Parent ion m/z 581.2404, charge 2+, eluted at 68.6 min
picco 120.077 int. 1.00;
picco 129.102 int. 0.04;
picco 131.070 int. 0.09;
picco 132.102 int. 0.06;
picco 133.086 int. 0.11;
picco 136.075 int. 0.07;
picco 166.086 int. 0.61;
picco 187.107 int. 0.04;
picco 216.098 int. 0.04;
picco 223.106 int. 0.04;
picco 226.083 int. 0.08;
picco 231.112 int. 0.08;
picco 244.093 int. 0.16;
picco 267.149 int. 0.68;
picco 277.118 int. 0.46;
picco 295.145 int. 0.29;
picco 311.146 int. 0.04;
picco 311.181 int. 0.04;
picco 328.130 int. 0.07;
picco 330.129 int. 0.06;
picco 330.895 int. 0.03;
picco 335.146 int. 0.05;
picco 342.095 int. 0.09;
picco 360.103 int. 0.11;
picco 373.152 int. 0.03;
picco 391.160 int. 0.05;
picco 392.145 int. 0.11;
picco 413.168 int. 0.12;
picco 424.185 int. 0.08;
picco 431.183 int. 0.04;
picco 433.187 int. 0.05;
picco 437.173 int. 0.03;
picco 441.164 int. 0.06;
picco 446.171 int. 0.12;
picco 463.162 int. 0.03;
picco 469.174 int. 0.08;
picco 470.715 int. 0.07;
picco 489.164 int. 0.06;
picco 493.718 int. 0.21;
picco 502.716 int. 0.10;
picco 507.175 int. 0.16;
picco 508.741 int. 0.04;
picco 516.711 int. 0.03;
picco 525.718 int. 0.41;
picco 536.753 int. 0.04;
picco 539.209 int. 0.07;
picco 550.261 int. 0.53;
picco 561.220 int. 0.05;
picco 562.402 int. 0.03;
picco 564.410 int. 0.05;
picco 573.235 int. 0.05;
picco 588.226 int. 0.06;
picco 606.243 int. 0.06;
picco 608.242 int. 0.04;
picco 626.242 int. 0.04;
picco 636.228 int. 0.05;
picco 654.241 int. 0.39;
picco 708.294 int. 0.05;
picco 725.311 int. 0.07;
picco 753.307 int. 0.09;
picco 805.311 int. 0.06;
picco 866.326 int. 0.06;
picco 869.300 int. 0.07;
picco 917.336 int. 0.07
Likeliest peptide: FFEDDVNEF [99%]
Modifications: none
Formula: C54H68N10O19
Theoretical neutral mass: 1160.4662 Da
Precursor mass error: +0.0 ppm
Order not fixed by the main ion series: N7-E8
Annotated peaks: 166.086 (y1), 267.149 (a2), 277.118 (y2-18), 295.145 (b2), 330.129 (DDV internal), 342.095 (EDD-18 internal), 360.103 (EDD internal), 391.160 (y3-18), 392.145 (y3-17), 424.185 (b3), 507.175 (FEDD internal), 539.209 (b4), 606.243 (y5-17), 626.242 (a5), 636.228 (b5-18), 654.241 (b5), 725.311 (a6), 753.307 (b6)

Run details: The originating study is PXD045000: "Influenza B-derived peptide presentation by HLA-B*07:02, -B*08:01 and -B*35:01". Material from Homo sapiens was analysed. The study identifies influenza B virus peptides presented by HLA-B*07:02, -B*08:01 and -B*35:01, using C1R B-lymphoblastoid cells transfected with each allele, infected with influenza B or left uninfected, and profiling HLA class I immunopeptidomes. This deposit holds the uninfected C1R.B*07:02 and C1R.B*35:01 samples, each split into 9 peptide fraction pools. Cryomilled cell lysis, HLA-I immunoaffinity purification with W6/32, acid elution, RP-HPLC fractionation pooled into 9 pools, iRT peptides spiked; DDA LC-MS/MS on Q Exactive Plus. The peptides under study were measured in the absence of a protease digestion step.